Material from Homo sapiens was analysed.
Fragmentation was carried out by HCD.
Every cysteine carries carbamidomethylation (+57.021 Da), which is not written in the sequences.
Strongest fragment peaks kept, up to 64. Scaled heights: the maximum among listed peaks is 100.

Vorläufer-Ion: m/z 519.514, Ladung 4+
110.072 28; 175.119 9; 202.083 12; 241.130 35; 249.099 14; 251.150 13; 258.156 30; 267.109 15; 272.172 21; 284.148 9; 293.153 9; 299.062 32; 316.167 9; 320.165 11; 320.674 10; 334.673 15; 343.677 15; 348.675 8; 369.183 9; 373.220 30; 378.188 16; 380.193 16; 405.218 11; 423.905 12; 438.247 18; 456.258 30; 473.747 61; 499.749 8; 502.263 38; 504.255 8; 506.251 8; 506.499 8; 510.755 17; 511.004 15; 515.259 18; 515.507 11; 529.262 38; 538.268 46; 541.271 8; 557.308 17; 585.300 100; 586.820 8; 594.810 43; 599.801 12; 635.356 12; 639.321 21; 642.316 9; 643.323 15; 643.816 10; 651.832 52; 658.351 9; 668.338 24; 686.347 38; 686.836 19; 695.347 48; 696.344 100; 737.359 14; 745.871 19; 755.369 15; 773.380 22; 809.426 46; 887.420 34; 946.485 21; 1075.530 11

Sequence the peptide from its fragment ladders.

The precursor appears at m/z 519.514 with charge 4+; its neutral mass is 2074.027 Da.

With water plus a proton (19.018) as the starting point, the y ladder from the C-terminus reads:
y1 175.119: +156.101 = R
y2 272.172: +97.053 = P
y3 373.220: +101.048 = T
y4 502.263: +129.043 = E
y5 639.321: +137.058 = H
y6 696.344: +57.023 = G
y7 809.426: +113.082 = L/I
y8 946.485: +137.059 = H
y9 1075.530: +129.045 = E
Whole peptide (MH+) minus the last y ion: 999.50 = unidentified residues

We read the b series from the N-terminus, starting from a proton (1.007):
b2 258.156: +257.149 = a mass that would fit E + K, or R + T
b4 456.258: +198.102 = a mass that would fit P + T
b5 585.300: +129.042 = E
b6 686.347: +101.047 = T
b7 773.380: +87.033 = S
b8 887.420: +114.040 = N

Joining the ladders at b 887.420 and y 1075.530: 113.09 = L/I

These steps get as far as [gap 257.149][gap 198.102]ETSNLEHLGHETPR, leaving the gaps open. L = Leu or Ile.

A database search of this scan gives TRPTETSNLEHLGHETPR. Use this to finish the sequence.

Gap 257.149 -> TR (257.149)
Gap 198.102 -> PT (198.100)
Its calculated mass is 2074.019 Da, and the precursor gives 2074.027.

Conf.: near certain, 99%
Labelled peaks:
  110.072 H immonium
  175.119 y1
  202.083 int(SN)
  241.130 b2-NH3
  249.099 int(EH-H2O)
  251.150 int(HL)
  258.156 b2
  267.109 int(EH)
  272.172 y2
  284.148 b5-H2O++
  293.153 b5++
  316.167 y8+++
  320.165 y5++
  334.673 b6-H2O++
  343.677 b6++
  348.675 y6++
  373.220 y3
  378.188 b7-H2O++
  380.193 int(LEH)
  405.218 y7++
  438.247 b4-H2O
  456.258 b4
  473.747 y8++
  502.263 y4
  515.259 precursor-NH3++++
  515.507 precursor-NH3++++ M+1
  529.262 y9-H2O++
  538.268 y9++
  557.308 a5
  585.300 b5
  594.810 y10++
  639.321 y5
  643.323 y11-NH3++
  651.832 y11++
  658.351 a6
  668.338 b6-H2O
  686.347 b6
  686.836 y12-NH3++
  695.347 y12++
  696.344 y6
  737.359 y13-NH3++
  745.871 y13++
  755.369 b7-H2O
  773.380 b7
  809.426 y7
  887.420 b8
  946.485 y8
  1075.530 y9